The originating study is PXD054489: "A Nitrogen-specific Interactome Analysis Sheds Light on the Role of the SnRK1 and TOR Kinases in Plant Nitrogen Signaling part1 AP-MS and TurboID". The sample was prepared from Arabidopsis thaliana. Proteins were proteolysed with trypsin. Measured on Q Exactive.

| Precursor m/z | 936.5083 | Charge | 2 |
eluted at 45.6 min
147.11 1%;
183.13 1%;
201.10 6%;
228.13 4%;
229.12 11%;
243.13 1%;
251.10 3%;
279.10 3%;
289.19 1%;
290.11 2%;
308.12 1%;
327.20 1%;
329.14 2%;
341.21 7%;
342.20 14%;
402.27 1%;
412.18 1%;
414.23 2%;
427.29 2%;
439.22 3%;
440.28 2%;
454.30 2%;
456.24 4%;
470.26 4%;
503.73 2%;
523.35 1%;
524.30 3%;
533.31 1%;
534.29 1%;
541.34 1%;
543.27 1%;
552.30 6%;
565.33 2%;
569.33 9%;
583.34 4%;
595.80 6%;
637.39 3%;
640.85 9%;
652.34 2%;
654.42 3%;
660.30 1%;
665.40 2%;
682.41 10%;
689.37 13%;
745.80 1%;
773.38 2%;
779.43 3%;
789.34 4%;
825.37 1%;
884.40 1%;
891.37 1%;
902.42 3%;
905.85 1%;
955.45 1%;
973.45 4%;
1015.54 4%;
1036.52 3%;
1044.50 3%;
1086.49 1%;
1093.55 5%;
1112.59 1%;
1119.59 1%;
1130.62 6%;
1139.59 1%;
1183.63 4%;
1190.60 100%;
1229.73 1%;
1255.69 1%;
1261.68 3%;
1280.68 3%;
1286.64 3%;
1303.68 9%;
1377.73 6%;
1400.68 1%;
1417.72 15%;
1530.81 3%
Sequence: VELLNLPGGAETFELAAK [99%]
Precursor mass error: -1.1 ppm
Explained intensity: 62%
Bonds covered: 11 of 17
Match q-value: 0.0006
Source protein: BTB/POZ domain-containing protein At5g48800 (At5g48800, Q9FKB6)
Residues: 83-100
Precursor neutral mass: 1871.002 Da
Ions assigned: y1 = 147.11; y3 = 289.19; y4 = 402.27; y7 = 779.43; y10 = 1036.52; y11 = 1093.55; y12 = 1190.60; y12^2 = 595.80; y13 = 1303.68; y13^2 = 652.34; y14 = 1417.72; y15 = 1530.81; b2 = 229.12; b3 = 342.20; b5 = 569.33; b6 = 682.41; b5-NH3 = 552.30; a5 = 541.34; a6 = 654.42; internal-LN = 228.13; internal-EL = 243.13; internal-LLN = 341.21; internal-PGGAE = 412.18; internal-LLNL = 454.30; internal-ELLN = 470.26